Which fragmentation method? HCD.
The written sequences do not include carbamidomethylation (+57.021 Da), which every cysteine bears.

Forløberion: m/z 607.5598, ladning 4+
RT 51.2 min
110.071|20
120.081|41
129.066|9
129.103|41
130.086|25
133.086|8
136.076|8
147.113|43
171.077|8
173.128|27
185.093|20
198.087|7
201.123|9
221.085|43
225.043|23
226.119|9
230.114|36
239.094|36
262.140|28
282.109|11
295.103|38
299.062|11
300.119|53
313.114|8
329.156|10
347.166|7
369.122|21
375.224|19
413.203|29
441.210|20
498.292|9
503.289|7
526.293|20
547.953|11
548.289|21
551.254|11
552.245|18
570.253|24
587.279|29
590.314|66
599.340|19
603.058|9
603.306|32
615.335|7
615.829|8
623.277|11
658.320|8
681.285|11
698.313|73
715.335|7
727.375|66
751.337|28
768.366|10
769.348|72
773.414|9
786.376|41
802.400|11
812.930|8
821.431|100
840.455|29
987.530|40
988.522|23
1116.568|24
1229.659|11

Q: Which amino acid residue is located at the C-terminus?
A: K (lysine).

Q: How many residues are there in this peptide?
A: The peptide has 21 residues.

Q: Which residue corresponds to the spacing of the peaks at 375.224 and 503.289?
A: A residue mass of 128.059, that of glutamine (Q), matches the observed gap of 128.065.

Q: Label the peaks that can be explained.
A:
  110.071 imm H
  120.081 imm F
  129.103 y1-H2O
  130.086 y1-NH3
  147.113 y1
  185.093 int(PS)
  198.087 b2-H2O
  262.140 y2
  282.109 int(PSD-H2O)
  300.119 int(PSD)
  313.114 b3-NH3
  375.224 y3
  413.203 int(PSDL)
  441.210 b4-NH3
  503.289 y4
  547.953 y14+++
  548.289 y14+++ isotope
  570.253 b5-NH3
  587.279 b5
  590.314 y5
  603.058 parent-H2O++++
  603.306 parent-NH3++++
  615.335 y10++
  698.313 b6-NH3
  715.335 b6
  727.375 y6
  768.366 b7-H2O
  769.348 b7-NH3
  786.376 b7
  821.431 y14++
  840.455 y7
  987.530 y8
  1116.568 y9
  1229.659 y10

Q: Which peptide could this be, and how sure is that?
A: QSNKEQAPSDLLEFLHSQIDK
Certainty: 99%
Close rivals: n/a

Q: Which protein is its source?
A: Chondroitin sulfate N-acetylgalactosaminyltransferase 2 (CSGALNACT2, Q8N6G5), residues 110 to 130.

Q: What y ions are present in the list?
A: y1, y2, y3, y4, y5, y6, y7, y8, y9, y10 and y14.

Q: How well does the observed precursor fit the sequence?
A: Taking 607.5592 as the calculated m/z, the error equals +1.0 ppm.